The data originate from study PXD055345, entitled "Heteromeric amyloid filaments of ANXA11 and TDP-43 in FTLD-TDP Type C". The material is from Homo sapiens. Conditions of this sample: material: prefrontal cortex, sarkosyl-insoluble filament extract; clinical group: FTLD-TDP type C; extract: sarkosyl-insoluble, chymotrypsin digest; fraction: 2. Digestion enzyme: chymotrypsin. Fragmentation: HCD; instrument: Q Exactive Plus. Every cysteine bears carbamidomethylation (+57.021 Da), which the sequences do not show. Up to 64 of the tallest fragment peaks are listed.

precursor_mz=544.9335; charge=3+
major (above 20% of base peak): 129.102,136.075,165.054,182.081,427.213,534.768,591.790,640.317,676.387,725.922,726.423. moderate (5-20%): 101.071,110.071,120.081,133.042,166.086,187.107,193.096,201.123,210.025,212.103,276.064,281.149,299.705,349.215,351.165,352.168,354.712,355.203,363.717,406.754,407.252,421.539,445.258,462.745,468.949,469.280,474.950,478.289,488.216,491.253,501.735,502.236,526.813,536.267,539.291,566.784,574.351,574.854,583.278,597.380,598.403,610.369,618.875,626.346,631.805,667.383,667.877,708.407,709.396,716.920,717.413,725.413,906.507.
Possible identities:
1) (pyro)-QELPNSGPPHDRRF [99%]
Elemental formula: C71H105N23O22 | Mass error: -1.1 ppm | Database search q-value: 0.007 | From protein: Interferon-induced, double-stranded RNA-activated protein kinase (EIF2AK2, P19525) | Protein positions: 28-41 | Organism: Homo sapiens
Assigned peaks:
y_1	166.086
y_3	478.289
y_7(2+)	462.745
y_8(2+)	491.253
y_9(2+)	534.768
y_10(2+)	591.790
y_11(2+)	640.317
y_11(3+)	427.213
y_10-NH3(2+)	583.278
y_11-NH3(2+)	631.805
imm. Q	101.071
imm. H	110.071
imm. F	120.081